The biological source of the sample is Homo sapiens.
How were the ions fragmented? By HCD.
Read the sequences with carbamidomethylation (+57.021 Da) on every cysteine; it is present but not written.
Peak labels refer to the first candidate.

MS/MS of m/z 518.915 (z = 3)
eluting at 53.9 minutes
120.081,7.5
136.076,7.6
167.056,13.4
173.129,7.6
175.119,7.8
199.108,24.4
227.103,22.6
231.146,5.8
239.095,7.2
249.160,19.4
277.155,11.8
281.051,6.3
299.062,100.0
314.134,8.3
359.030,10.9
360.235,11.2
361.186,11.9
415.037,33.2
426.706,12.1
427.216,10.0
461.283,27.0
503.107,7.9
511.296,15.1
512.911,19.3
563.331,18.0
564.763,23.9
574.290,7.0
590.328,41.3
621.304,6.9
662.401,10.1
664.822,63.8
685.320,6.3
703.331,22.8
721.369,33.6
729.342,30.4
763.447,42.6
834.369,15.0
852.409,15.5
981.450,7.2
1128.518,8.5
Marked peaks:
  120.081 imm(F)
  175.119 y1
  199.108 a2
  227.103 b2
  231.146 y4 2+
  314.134 b3
  360.235 y3
  361.186 y6 2+
  426.706 y7 2+
  427.216 b4
  461.283 y4
  512.911 precursor-H2O 3+
  564.763 y9 2+
  574.290 b5
  590.328 y5
  621.304 y10 2+
  664.822 y11 2+
  685.320 b6-H2O
  703.331 b6
  721.369 y6
  729.342 y12 2+
  834.369 b7
  852.409 y7
  981.450 y8
  1128.518 y9
Interpretation: PESIFEMMETGKR, high
PTMs: none | Calculated mass: 1553.7218 Da | Cleavages seen: 11 of 12 | Residues the ladder does not order: G11-K12